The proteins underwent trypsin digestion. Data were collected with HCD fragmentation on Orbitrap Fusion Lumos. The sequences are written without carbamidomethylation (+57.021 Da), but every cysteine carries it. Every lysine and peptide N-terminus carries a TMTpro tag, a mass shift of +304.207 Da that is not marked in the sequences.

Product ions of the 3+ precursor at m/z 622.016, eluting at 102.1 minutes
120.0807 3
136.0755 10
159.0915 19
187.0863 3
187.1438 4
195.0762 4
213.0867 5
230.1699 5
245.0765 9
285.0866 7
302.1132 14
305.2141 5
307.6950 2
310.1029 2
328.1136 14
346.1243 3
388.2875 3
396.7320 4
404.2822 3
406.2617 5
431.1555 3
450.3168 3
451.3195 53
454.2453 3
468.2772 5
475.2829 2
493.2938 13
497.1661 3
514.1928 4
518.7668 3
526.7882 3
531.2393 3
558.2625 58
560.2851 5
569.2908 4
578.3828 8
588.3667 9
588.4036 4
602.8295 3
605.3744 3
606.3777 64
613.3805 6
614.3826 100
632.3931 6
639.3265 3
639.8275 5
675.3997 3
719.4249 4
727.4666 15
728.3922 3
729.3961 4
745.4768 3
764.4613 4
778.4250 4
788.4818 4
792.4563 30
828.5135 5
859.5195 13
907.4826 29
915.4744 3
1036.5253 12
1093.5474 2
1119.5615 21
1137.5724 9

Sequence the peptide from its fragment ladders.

Precursor at m/z 622.016 and 3+, hence neutral mass 1863.026 Da.

The y series goes from the C-terminus, and its starting value is water plus a proton (19.018):
y1 451.3195: +432.3017 = K(+304.21)
y2 614.3826: +163.0631 = Y
y3 727.4666: +113.0840 = L/I
y4 828.5135: +101.0469 = T
How far from the last y ion to MH+? 1035.52 = a gap of unknown composition

From the N-terminus, the b series, with one proton (1.007) as its origin:
b1 406.2617: +405.2544 = T with the terminal +304.21
b2 493.2938: +87.0321 = S
b3 606.3777: +113.0839 = L/I
b4 792.4563: +186.0786 = W
b5 907.4826: +115.0263 = D
b6 1036.5253: +129.0427 = E
b7 1137.5724: +101.0471 = T
Delta (MH+ - H2O - last b): 708.45 = a gap of unknown composition

The peptide in the match is TSIWDETLYK, at 1863.028 Da by calculation. The ladders do not distinguish L from I.

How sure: 0.99
Fragment ions: 136.0755 = imm Y, 159.0915 = imm W, 245.0765 = internal-DE, 302.1132 = internal-WD, 305.2141 = intact tag, 307.6950 = y2++, 328.1136 = internal-DET-H2O, 346.1243 = internal-DET, 406.2617 = b1, 431.1555 = internal-WDE, 451.3195 = y1, 475.2829 = b2-H2O, 493.2938 = b2, 578.3828 = a3, 588.3667 = b3-H2O, 606.3777 = b3, 614.3826 = y2, 727.4666 = y3, 764.4613 = a4, 792.4563 = b4, 828.5135 = y4, 907.4826 = b5, 1036.5253 = b6, 1119.5615 = b7-H2O, 1137.5724 = b7